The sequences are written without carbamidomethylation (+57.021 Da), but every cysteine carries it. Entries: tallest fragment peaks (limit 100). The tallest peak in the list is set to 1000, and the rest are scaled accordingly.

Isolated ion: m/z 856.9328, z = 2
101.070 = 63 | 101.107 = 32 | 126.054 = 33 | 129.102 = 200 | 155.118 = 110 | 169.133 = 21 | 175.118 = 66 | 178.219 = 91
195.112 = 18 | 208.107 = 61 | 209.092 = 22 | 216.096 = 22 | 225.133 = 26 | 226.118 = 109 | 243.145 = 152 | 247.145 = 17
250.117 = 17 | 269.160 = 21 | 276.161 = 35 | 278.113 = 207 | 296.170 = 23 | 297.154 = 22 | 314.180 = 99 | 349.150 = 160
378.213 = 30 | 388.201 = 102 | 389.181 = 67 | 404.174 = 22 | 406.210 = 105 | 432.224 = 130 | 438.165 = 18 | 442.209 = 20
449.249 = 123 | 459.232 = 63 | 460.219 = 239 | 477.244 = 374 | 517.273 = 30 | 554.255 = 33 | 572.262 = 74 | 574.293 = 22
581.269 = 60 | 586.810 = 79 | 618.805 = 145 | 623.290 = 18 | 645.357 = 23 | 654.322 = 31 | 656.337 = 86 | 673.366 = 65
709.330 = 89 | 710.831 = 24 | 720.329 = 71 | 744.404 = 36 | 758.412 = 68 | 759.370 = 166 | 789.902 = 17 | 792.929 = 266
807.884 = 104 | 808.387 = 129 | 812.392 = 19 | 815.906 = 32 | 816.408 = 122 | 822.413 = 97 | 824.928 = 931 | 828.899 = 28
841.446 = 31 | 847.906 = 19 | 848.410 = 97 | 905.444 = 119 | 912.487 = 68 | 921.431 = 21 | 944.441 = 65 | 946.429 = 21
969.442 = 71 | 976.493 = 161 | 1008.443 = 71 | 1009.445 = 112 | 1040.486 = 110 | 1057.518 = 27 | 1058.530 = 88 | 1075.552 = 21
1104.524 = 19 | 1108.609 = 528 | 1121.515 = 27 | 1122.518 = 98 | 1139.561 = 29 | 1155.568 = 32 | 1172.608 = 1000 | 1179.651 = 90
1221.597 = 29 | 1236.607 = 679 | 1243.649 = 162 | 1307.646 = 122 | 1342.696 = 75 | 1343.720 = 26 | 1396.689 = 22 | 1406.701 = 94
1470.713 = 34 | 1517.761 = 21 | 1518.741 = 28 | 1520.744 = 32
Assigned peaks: y1 at 175.118 | y2 at 276.161 | y5 at 581.269 | y6 at 709.330 | y7 at 822.413 | y8 at 969.442 | y9 at 1040.486 | y10 at 1139.561 | y11 at 1236.607 | y11^2 at 618.805 | y12 at 1307.646 | y12^2 at 654.322 | y13 at 1470.713 | b2 at 243.145 | b3 at 406.210 | b4 at 477.244 | b5 at 574.293 | b6 at 673.366 | b7 at 744.404 | y5-CH4SO at 517.273 | y7-CH4SO at 758.412 | y8-CH4SO at 905.444 | y9-CH4SO at 976.493 | y10-CH4SO at 1075.552 | y10-NH3 at 1122.518 | y11-CH4SO at 1172.608 | y11-CH4SO^2 at 586.810 | y12-CH4SO at 1243.649 | y13-CH4SO at 1406.701 | b2-H2O at 225.133 | b2-NH3 at 226.118 | b3-H2O at 388.201 | b3-NH3 at 389.181 | b4-H2O at 459.232 | b4-NH3 at 460.219 | b6-NH3 at 656.337 | b13-NH3^2 at 710.831 | b14-H2O at 1520.744 | a1 at 101.107 | a3 at 378.213 | a4 at 449.249 | precursor-CH4SO^2 at 824.928 | precursor-H2O^2 at 847.906 | precursor-NH3^2 at 848.410 | int. NYA at 349.150 | immonium Q at 101.070
Proposed peptides:
1. KNYAPVAM[Oxidation]LQSAM[Oxidation]TR: 90%
Modifications: oxidation on M8 and oxidation on M13 | Chemical formula: C72H121N21O23S2 | Precursor error: +7.3 ppm | Share of listed intensity explained: 63% | Backbone bonds with an ion: 11 of 14 | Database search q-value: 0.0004 | Precursor neutral mass: 1711.851 Da

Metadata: The sample: run type: standard; material: synthetic tryptic peptide pool. Data were collected with HCD fragmentation on Orbitrap Fusion ETD. These are synthetic peptides, not a digest.